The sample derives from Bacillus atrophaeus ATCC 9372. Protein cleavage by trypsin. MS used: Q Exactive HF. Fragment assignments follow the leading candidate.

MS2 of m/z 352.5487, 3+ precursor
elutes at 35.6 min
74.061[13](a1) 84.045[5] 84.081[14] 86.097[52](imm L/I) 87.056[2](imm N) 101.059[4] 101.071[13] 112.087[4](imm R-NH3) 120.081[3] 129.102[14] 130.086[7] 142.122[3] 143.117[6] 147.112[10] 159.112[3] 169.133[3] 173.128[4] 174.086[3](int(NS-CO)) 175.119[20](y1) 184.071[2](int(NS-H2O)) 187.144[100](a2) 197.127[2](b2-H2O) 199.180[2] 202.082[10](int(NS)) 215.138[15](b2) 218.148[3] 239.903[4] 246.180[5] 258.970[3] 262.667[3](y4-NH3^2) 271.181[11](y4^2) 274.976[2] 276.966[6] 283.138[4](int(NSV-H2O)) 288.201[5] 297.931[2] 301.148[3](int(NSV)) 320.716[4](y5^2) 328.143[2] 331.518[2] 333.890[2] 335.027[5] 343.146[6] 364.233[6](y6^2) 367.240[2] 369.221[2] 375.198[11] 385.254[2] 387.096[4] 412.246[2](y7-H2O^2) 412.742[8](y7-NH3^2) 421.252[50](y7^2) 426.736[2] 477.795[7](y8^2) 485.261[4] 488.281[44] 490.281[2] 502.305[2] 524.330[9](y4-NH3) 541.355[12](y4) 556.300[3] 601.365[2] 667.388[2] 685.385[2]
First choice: TLNSVPLRR
ID confidence: very strong
Calculated monoisotopic mass: 1054.6247 Da
Share of listed intensity explained: 61%
Backbone bonds with an ion: 6 of 8
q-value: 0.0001
Measured neutral mass: 1054.624 Da
Order not fixed by the main ion series: P6-R8